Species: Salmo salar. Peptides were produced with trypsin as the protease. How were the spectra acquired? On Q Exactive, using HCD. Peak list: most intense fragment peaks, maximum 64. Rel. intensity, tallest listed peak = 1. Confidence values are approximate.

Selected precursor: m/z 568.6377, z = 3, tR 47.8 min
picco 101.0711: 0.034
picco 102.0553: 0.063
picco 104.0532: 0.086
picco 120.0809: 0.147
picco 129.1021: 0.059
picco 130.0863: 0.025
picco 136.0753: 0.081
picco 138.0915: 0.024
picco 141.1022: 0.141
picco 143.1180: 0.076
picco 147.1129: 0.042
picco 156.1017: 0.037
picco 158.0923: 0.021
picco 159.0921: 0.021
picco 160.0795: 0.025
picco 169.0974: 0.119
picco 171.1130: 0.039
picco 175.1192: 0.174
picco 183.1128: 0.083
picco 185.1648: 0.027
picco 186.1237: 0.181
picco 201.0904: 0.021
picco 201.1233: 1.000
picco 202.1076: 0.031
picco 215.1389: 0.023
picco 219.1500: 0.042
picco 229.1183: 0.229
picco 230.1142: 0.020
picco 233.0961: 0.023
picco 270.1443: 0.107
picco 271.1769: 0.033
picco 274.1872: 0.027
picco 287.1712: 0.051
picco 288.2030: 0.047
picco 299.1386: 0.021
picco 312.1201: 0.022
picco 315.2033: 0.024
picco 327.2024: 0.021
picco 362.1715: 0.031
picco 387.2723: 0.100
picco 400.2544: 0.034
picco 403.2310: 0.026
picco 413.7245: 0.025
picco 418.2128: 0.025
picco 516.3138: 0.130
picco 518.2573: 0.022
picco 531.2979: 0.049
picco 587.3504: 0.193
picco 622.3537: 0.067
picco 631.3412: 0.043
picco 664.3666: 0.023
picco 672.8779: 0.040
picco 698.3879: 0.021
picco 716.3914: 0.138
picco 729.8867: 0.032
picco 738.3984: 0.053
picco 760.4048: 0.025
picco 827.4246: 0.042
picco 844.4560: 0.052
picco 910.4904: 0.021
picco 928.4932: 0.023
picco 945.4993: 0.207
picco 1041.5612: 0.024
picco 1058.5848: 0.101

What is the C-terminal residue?
Arginine, i.e. R.

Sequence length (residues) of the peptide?
Number of residues: 14.

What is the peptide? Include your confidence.
#1 DLMTK(+57.02)ITQEAEVLR, 90%

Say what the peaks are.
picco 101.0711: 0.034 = imm(Q)
picco 102.0553: 0.063 = imm(E)
picco 104.0532: 0.086 = imm(M)
picco 120.0809: 0.147 = ?
picco 129.1021: 0.059 = ?
picco 130.0863: 0.025 = ?
picco 136.0753: 0.081 = ?
picco 138.0915: 0.024 = ?
picco 141.1022: 0.141 = ?
picco 143.1180: 0.076 = ?
picco 147.1129: 0.042 = ?
picco 156.1017: 0.037 = ?
picco 158.0923: 0.021 = y1-NH3
picco 159.0921: 0.021 = ?
picco 160.0795: 0.025 = ?
picco 169.0974: 0.119 = ?
picco 171.1130: 0.039 = ?
picco 175.1192: 0.174 = y1
picco 183.1128: 0.083 = ?
picco 185.1648: 0.027 = ?
picco 186.1237: 0.181 = ?
picco 201.0904: 0.021 = ?
picco 201.1233: 1.000 = a2
picco 202.1076: 0.031 = ?
picco 215.1389: 0.023 = int(IT)
picco 219.1500: 0.042 = ?
picco 229.1183: 0.229 = b2
picco 230.1142: 0.020 = int(TQ)
picco 233.0961: 0.023 = int(MT)
picco 270.1443: 0.107 = ?
picco 271.1769: 0.033 = y2-NH3
picco 274.1872: 0.027 = ?
picco 287.1712: 0.051 = int(TK(+57.02))
picco 288.2030: 0.047 = y2
picco 299.1386: 0.021 = ?
picco 312.1201: 0.022 = ?
picco 315.2033: 0.024 = ?
picco 327.2024: 0.021 = ?
picco 362.1715: 0.031 = ?
picco 387.2723: 0.100 = y3
picco 400.2544: 0.034 = int(TK(+57.02)I)
picco 403.2310: 0.026 = ?
picco 413.7245: 0.025 = y7-H2O²⁺
picco 418.2128: 0.025 = int(MTK(+57.02))
picco 516.3138: 0.130 = y4
picco 518.2573: 0.022 = ?
picco 531.2979: 0.049 = int(LMTK(+57.02))
picco 587.3504: 0.193 = y5
picco 622.3537: 0.067 = y10²⁺
picco 631.3412: 0.043 = ?
picco 664.3666: 0.023 = y11-NH3²⁺
picco 672.8779: 0.040 = y11²⁺
picco 698.3879: 0.021 = y6-H2O
picco 716.3914: 0.138 = y6
picco 729.8867: 0.032 = y12-NH3²⁺
picco 738.3984: 0.053 = y12²⁺
picco 760.4048: 0.025 = ?
picco 827.4246: 0.042 = y7-NH3
picco 844.4560: 0.052 = y7
picco 910.4904: 0.021 = ?
picco 928.4932: 0.023 = ?
picco 945.4993: 0.207 = y8
picco 1041.5612: 0.024 = y9-NH3
picco 1058.5848: 0.101 = y9

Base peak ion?
That peak, m/z 201.1233, is a2: the first 2 residues (DL), charge 1+, minus CO.

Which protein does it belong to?
Apolipoprotein A-I (LOC106577499, A0A1S3N6U9), residues 91 to 104 (shared; other genes: 3).

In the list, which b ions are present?
b2.